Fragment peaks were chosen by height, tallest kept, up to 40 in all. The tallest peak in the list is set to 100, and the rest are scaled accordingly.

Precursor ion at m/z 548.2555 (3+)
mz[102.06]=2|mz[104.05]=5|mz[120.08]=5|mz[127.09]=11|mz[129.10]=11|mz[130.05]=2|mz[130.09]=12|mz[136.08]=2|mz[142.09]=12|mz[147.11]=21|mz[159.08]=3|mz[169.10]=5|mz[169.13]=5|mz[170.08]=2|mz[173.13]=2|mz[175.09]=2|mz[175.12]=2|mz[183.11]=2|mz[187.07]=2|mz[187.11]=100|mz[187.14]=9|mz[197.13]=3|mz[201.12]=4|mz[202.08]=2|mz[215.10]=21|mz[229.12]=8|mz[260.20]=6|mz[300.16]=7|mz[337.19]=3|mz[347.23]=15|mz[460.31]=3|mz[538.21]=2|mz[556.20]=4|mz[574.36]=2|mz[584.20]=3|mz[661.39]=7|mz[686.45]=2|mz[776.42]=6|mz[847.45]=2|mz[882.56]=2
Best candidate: DVLDAMEADSNISLK with a sodium ion in place of a proton (+21.982 Da); the site is not settled 0.90
Protein: Glycerol kinase (glpK, P18157) | Location: 389-403 | Protein's organism: Bacillus subtilis | Precursor neutral mass: 1641.745 Da
Peak identities:
147.11	y1
260.20	y2
347.23	y3
460.31	y4
574.36	y5
661.39	y6
776.42	y7
847.45	y8
215.10	b2
129.10	y1-18
130.09	y1-17
187.11	a2
159.08	internal DA-28
173.13	internal IS-28
183.11	internal IS-18
187.07	internal DA
201.12	internal IS
202.08	internal SN
229.12	internal LD
300.16	internal LDA
104.05	immonium M

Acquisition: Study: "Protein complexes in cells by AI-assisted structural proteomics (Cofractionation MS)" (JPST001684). The sample is from Bacillus subtilis subsp. subtilis str. 168. Experimental condition: strain: 168. Digestion protease: trypsin. Acquisition instrument: Q Exactive.